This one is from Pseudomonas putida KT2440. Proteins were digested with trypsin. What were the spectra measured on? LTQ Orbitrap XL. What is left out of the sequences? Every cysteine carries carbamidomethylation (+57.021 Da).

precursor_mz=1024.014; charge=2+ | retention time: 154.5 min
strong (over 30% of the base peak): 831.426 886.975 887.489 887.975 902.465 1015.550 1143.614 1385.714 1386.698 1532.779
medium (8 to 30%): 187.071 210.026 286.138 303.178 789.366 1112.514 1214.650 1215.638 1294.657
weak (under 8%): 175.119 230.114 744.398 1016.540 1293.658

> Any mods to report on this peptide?
None.

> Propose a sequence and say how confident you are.
DAVTQFGNAQLASEQALQR (0.99)

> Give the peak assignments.
y1 175.12
b2 187.07
int. TQ 230.11
b3 286.14
y2 303.18
y6 744.40
y7 831.43
y8 902.47
y9 1015.55
y10 1143.61
y11 1214.65
y13 1385.71
y14 1532.78

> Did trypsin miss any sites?
There are none.